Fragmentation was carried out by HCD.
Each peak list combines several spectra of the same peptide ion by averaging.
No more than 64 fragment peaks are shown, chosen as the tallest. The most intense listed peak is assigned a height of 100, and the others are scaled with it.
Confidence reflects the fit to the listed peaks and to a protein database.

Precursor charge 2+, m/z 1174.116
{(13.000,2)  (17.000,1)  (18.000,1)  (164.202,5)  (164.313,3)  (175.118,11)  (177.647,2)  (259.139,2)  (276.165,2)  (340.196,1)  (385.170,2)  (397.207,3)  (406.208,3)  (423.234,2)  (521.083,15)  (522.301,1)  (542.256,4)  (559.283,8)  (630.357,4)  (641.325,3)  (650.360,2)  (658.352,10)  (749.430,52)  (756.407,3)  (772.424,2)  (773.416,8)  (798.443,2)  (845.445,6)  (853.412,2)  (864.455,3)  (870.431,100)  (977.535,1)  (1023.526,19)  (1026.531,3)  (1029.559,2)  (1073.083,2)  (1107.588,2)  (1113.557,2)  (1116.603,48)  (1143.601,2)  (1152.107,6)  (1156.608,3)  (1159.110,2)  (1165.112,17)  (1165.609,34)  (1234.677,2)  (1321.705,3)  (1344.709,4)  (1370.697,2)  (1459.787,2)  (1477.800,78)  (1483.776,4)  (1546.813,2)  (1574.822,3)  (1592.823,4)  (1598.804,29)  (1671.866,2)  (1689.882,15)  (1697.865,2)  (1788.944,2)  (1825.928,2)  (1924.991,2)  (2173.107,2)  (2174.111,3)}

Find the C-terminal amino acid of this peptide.
Residue: arginine (R).

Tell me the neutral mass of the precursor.
2346.217 Da, calculated as (m/z − 1.00728) × 2.

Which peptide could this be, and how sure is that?
DSSLRVPN[+0.9840]GVSGTVIDVQVFTR, 99%

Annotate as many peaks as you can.
175.12 y1+
259.14 y2-NH3+
276.17 y2+
385.17 b4-H2O+
406.21 y3-NH3+
423.23 y3+
522.30 y4+
542.26 b5-NH3+
559.28 b5+
630.36 a6+
641.33 b6-NH3+
650.36 y5+
658.35 b6+
749.43 y6+
845.45 y16++
853.41 b8-NH3+
864.46 y7+
870.43 b8+
977.54 y8+
1029.56 y19++
1073.08 y20++
1107.59 y21-H2O++
1113.56 b11+
1116.60 y21++
1165.11 prec-H2O++
1165.61 prec-NH3++
1234.68 y11+
1321.71 y12+
1370.70 b14+
1459.79 y14-H2O+
1477.80 y14+
1483.78 b15+
1574.82 y15-H2O+
1592.82 y15+
1598.80 b16+
1671.87 y16-H2O+
1689.88 y16+
1697.87 b17+
1788.94 y17+
1825.93 b18+
1924.99 b19+
2173.11 b21+
2174.11 b21+ iso1